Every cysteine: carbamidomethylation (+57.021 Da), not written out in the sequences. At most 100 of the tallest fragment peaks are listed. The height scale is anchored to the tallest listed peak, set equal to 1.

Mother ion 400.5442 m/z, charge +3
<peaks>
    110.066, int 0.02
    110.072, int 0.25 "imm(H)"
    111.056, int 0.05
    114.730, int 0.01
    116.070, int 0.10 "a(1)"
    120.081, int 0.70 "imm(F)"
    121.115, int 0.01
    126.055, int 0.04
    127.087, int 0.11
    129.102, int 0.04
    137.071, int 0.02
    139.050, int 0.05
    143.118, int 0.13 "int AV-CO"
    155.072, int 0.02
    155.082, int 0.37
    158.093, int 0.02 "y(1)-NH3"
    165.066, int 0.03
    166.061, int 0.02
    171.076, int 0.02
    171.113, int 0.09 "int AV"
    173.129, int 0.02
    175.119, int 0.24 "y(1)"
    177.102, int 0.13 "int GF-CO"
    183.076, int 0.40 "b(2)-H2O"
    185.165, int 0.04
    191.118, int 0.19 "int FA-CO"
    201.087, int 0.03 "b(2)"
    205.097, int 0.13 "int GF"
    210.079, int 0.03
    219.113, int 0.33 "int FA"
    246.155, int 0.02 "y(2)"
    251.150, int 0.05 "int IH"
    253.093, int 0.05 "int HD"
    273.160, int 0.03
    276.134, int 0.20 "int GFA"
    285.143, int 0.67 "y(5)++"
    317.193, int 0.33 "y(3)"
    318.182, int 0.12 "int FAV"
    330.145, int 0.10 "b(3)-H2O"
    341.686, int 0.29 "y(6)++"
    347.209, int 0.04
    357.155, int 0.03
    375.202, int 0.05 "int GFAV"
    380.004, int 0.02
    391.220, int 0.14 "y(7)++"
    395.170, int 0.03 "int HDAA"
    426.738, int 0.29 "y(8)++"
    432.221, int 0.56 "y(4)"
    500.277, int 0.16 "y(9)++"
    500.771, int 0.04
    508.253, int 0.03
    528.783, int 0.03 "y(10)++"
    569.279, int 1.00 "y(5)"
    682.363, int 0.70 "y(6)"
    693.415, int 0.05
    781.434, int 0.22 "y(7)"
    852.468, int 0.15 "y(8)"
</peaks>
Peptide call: (ac)-TGFAVIHDAAR (99%)
Mass error: +1.1 ppm
Cleavages seen: 10 of 10
Protein match: Cyclin-dependent kinase 4 inhibitor C (CDKN2C, P42773)
Location: 69-79
Taxon: Homo sapiens
Order not fixed by the main ion series: none

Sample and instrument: The origin of the sample is Homo sapiens. Peptides were produced with trypsin as the protease. Note that fragmentation was by HCD.